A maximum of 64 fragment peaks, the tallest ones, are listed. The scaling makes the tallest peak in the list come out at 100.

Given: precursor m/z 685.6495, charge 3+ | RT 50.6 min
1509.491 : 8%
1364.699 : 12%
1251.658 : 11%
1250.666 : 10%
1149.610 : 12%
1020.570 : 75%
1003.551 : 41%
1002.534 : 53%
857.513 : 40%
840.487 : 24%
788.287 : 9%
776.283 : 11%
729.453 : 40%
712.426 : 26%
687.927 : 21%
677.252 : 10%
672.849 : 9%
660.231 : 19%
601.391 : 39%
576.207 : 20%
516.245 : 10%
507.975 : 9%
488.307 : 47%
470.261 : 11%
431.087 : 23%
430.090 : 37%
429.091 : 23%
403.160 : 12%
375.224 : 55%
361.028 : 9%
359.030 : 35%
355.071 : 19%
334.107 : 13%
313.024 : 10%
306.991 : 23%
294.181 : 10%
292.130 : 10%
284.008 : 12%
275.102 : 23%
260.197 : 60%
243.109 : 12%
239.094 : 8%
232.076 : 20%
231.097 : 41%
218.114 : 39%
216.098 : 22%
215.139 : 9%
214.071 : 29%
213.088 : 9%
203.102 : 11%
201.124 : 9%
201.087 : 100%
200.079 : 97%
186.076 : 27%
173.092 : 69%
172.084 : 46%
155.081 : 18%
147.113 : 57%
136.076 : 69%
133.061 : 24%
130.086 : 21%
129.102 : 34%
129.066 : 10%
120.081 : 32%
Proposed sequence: [Carbamyl]-ETEC[Carbamidomethyl]QNTEYQQLLDIK - 99%
Molecular formula: C85H135N23O34S
Calculated mass: 2053.9263 Da
Mass error: +0.2 ppm
Intensity explained: 38%
Backbone bonds with an ion: 11 of 15
Protein: Keratin, type I cytoskeletal 10 (KRT10, P13645)
Species: Homo sapiens
Measured neutral mass: 2053.927 Da
Order not shown by the fragments: E1-Q5
Annotation: 1020.570 y8, 136.076 immonium Y, 260.197 y2, 147.113 y1, 375.224 y3, 488.307 y4, 1003.551 y8-NH3, 857.513 y7, 729.453 y6, 601.391 y5, 129.102 y1-H2O, 712.426 y6-NH3, 840.487 y7-NH3, 130.086 y1-NH3, 1149.610 y9, 1364.699 y11, 470.261 internal-QLLD, 1250.666 y10

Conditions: The sample is from Homo sapiens. Precursors were fragmented using HCD.